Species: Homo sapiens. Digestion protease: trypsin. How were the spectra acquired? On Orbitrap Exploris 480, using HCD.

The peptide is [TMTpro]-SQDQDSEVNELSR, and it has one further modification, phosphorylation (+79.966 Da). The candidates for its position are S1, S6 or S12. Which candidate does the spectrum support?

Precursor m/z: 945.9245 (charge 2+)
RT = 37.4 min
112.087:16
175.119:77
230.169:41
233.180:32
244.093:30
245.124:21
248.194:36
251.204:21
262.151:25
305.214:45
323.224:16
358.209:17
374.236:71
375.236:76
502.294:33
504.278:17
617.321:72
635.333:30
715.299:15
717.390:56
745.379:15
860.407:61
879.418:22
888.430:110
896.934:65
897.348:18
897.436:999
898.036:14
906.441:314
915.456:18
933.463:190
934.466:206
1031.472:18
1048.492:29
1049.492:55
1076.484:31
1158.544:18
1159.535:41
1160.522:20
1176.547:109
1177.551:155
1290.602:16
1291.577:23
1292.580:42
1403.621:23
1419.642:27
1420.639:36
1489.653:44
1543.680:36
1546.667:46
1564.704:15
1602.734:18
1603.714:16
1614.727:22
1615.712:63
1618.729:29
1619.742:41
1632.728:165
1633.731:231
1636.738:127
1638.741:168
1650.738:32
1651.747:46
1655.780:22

So it is S1: [TMTpro]-S[Phospho]QDQDSEVNELSR. Looking at y8 at 933.463, y9 at 1048.492 and y10 at 1176.547, the match is with S1, not with S6. Evidence: y3 at 375.236, y6 at 717.390 and y8 at 933.463. Fits S1. Does not fit S12.

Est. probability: 99%
Explained peaks:
  112.087 imm R-NH3
  175.119 y1
  245.124 y2-NH3
  262.151 y2
  305.214 intact tag
  358.209 y3-NH3
  375.236 y3
  502.294 b2-H3PO4
  504.278 y4
  617.321 b3-H3PO4
  715.299 b3
  717.390 y6
  745.379 b4-H3PO4
  860.407 b5-H3PO4
  896.934 precursor-H3PO4++
  915.456 y8-H2O
  933.463 y8
  934.466 y8 isotope
  1031.472 y9-NH3
  1048.492 y9
  1076.484 b7-H3PO4
  1158.544 y10-H2O
  1176.547 y10
  1177.551 y10 isotope
  1291.577 y11
  1419.642 y12
  1420.639 y12 isotope